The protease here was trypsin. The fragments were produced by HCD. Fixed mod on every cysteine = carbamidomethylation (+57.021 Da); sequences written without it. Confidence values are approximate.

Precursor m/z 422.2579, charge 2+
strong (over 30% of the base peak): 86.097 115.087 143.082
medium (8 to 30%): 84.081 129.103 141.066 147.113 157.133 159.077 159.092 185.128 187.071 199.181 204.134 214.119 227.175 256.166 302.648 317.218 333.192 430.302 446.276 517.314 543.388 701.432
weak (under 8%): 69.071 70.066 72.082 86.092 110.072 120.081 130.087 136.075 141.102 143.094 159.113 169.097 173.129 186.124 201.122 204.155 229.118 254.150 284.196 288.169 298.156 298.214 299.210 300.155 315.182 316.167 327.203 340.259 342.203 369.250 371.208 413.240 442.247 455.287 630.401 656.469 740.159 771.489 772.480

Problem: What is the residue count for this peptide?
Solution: 8 residues long.

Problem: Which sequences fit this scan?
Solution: AAALALWK
Match probability: 0.99

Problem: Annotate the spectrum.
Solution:
* 84.081 = imm K-NH3
* 86.097 = imm L/I
* 115.087 = a2+
* 129.103 = y1-H2O+
* 130.087 = y1-NH3+
* 143.082 = b2+
* 147.113 = y1+
* 157.133 = internal AL-CO
* 159.092 = imm W
* 185.128 = internal AL
* 186.124 = a3+
* 214.119 = b3+
* 256.166 = internal AAL
* 298.214 = internal LAL
* 299.210 = a4+
* 315.182 = y2-H2O+
* 316.167 = y2-NH3+
* 327.203 = b4+
* 333.192 = y2+
* 369.250 = internal ALAL
* 371.208 = internal ALW
* 446.276 = y3+
* 517.314 = y4+
* 630.401 = y5+
* 701.432 = y6+
* 772.480 = y7+
Likely co-fragmented peptide: ADILILGK, charge 2, m/z 421.77; its peaks: b2+ 187.071, y2+ 204.134, b3+ 300.155, y3+ 317.218, b4+ 413.240, y4+ 430.302, y5+ 543.388, y6+ 656.469